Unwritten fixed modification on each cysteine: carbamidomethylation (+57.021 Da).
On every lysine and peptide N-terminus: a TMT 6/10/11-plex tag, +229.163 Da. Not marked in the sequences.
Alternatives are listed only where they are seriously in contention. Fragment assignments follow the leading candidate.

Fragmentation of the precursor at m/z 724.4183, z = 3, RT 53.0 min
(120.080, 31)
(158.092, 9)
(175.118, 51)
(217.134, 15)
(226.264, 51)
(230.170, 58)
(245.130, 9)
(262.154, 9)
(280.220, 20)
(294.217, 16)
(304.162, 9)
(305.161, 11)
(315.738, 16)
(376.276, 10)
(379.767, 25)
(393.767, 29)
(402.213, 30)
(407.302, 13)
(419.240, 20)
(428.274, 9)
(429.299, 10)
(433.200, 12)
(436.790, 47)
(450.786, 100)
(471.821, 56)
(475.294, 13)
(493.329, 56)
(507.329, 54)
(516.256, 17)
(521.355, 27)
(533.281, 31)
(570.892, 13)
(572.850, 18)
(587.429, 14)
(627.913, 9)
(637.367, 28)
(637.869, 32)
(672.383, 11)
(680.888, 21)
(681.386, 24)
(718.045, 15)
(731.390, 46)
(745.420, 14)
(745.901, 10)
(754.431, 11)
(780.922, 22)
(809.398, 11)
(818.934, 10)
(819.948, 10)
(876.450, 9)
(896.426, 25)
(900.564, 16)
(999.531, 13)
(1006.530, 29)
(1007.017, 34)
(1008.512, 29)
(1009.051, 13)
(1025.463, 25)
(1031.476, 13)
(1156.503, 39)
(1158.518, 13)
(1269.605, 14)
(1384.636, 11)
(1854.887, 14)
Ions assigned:
175.118  y1 +R
304.162  y2 +E
433.200  y3 +E
1031.476  y8
587.429  b1 +K
294.217  b1++
407.302  b3++ +IL
471.821  b4++ +E
521.355  b5++ +V
570.892  b6++ +V
627.913  b7++ +N
158.092  y1-NH3
230.170  tag ion
First choice: KILEVVNQIQDEER (almost certain)
Mods: only the fixed ones
Monoisotopic mass: 2170.2363 Da
Precursor error: -1.5 ppm
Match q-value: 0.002
Protein: Endonuclease domain-containing 1 protein (ENDOD1, O94919)
Location: 281-294
Species: Homo sapiens
Order not fixed by the main ion series: Q8-D11

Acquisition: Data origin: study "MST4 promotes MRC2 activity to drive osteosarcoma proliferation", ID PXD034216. Species: Homo sapiens. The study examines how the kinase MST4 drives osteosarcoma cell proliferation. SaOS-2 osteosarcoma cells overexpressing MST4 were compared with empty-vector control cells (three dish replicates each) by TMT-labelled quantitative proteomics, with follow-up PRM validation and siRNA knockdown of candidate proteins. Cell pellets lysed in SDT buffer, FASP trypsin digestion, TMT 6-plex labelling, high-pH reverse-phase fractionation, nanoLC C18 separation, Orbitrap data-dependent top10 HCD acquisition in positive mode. The sample: strain: SaOS-2; material: osteosarcoma cells; tmt mix: MST4 overexpression and empty vector control, three replicates each. The digesting enzyme was trypsin. Setup: Orbitrap Fusion, HCD.